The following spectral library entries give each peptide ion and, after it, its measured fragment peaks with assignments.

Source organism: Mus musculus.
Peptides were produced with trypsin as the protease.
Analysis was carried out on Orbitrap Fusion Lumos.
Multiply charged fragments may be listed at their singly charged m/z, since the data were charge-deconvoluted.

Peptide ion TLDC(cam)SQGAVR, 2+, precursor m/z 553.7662
133.061 [1] | 175.119 [4] [y1] | 187.144 [58] [a2] |
215.139 [17] [b2] | 229.119 [1] [LD internal] | 239.096 [1] |
240.096 [2] | 241.093 [1] | 248.070 [1] [C(cam)S internal] |
274.188 [2] [y2] | 276.065 [3] [DC(cam) internal] | 297.101 [1] |
330.166 [6] [b3] | 345.224 [1] [y3] | 347.193 [1] |
371.119 [1] | 402.246 [9] [y4] | 530.305 [7] [y5] |
617.337 [19] [y6] | 633.324 [2] | 777.367 [27] [y7] |
874.384 [2] [y8-H2O] | 875.372 [2] [y8-NH3] | 892.393 [100] [y8] |
1005.479 [4] [y9] | 1070.491 [2] | 1088.510 [3]
Posterior probability: 0.99

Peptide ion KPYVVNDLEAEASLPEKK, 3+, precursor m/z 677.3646
166.060 [6] | 173.091 [4] [EA-CO internal] | 173.127 [9] [SL-CO internal] |
178.052 [7] | 178.291 [6] | 201.085 [8] [EA internal] |
201.122 [5] [SL internal] | 220.107 [4] | 226.154 [6] [b2] |
227.102 [6] [PE internal] | 230.076 [4] [ND internal] | 237.133 [33] |
275.207 [10] [y2] | 312.155 [5] | 355.197 [17] [PEK internal] |
360.191 [6] [PYV internal] | 368.174 [38] | 386.730 [6] [y7(2+)] |
442.243 [7] [y8-H2O(2+)] | 486.772 [12] [y9(2+)] | 487.280 [5] |
488.286 [7] [b4] | 501.302 [48] [y4] | 529.779 [9] [b9(2+)] |
530.289 [4] | 565.297 [6] [b10(2+)] | 576.787 [4] |
587.354 [7] [b5] | 614.385 [14] [y5] | 621.640 [6] |
627.803 [6] | 644.411 [5] | 668.809 [8] |
675.359 [5] | 701.415 [49] [y6] | 745.418 [4] |
751.370 [4] | 772.451 [56] [y7] | 799.398 [6] [b7-NH3] |
816.423 [81] [b7] | 827.426 [9] | 860.481 [21] |
883.489 [4] [y8-H2O] | 901.498 [39] [y8] | 901.514 [10] [a8] |
915.492 [9] | 929.503 [31] [b8] | 972.532 [59] [y9] |
986.507 [100] | 1023.547 [16] | 1028.586 [5] |
1058.548 [31] [b9] | 1101.572 [29] [y10] | 1117.546 [51] |
1129.584 [23] [b10] | 1135.547 [4] | 1141.663 [5] |
1152.575 [11] | 1239.627 [10] | 1258.620 [10] [b11] |
1804.929 [11] [y16] | 1901.984 [24] [y17] | 2012.044 [21] |
2031.078 [44]
Posterior probability: 0.99

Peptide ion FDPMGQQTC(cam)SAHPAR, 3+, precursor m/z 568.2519
153.102 [3] | 173.128 [2] | 175.118 [9] [y1] |
176.019 [6] | 178.052 [3] | 185.091 [3] |
191.117 [2] | 193.097 [2] | 194.030 [4] |
201.105 [7] [PM-CO internal] | 210.024 [2] | 212.040 [6] |
217.096 [4] | 229.101 [2] [PM internal] | 229.128 [6] [y2-NH3] |
235.107 [17] [a2] | 263.102 [14] [b2] | 324.191 [3] |
328.198 [3] | 339.966 [8] | 343.208 [15] [y3] |
415.194 [2] [GQQT internal] | 426.734 [3] | 441.207 [3] [y8-H2O(2+)] |
445.210 [2] | 450.211 [2] [y8(2+)] | 464.248 [2] |
472.251 [16] | 475.212 [2] | 476.731 [2] |
480.266 [4] [y4] | 488.318 [2] | 505.730 [3] [y9-NH3(2+)] |
511.784 [5] | 512.250 [2] | 550.775 [2] |
598.269 [2] [y11-NH3(2+)] | 613.333 [3] | 619.286 [9] |
638.335 [3] [y6] | 645.249 [3] | 669.332 [3] |
674.382 [2] | 677.291 [2] | 712.322 [2] |
720.420 [2] | 726.413 [4] | 732.369 [5] |
774.289 [9] | 797.448 [3] | 798.364 [5] [y7] |
819.405 [6] | 873.358 [9] | 881.409 [2] [y8-H2O] |
899.421 [7] [y8] | 916.455 [65] | 973.477 [21] |
1027.482 [4] [y9] | 1118.547 [9] | 1134.601 [11] |
1212.535 [4] | 1212.552 [31] [y11] | 1343.597 [17] [y12] |
1440.646 [100] [y13]
Posterior probability: 0.99

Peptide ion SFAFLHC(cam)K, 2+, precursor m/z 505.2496
110.071 [2] [imm H] | 115.021 [4] | 115.540 [1] |
120.081 [5] [imm F] | 129.102 [4] [y1-H2O] | 130.086 [1] [y1-NH3] |
136.075 [5] | 143.016 [2] | 144.433 [2] |
147.113 [3] [y1] | 149.044 [4] | 160.042 [24] |
166.998 [17] | 167.055 [4] | 169.014 [6] |
173.741 [1] | 175.119 [3] | 176.019 [6] |
178.053 [18] | 185.009 [2] | 185.505 [2] |
187.143 [2] | 189.998 [2] | 192.014 [2] |
194.030 [5] | 203.019 [4] | 207.112 [31] [a2] |
210.025 [20] | 212.041 [25] | 219.150 [3] |
223.107 [3] | 235.107 [12] [b2] | 237.123 [2] |
239.094 [2] | 240.981 [2] | 247.144 [2] |
252.036 [4] | 260.041 [3] | 276.018 [100] |
283.047 [2] | 294.029 [14] | 298.099 [2] |
299.062 [14] | 301.059 [14] | 306.145 [4] [b3] |
307.144 [6] [y2] | 310.061 [3] | 346.975 [3] |
352.681 [3] [y5(2+)] | 361.026 [3] | 388.202 [2] [y6(2+)] |
400.987 [4] | 416.776 [1] | 417.035 [12] |
418.998 [6] | 444.144 [2] | 444.206 [7] [y3] |
469.257 [2] [AFLH internal] | 557.290 [6] [y4] | 629.290 [2] |
704.356 [12] [y5] | 729.350 [2] | 763.478 [3] |
775.392 [30] [y6]
Posterior probability: 0.99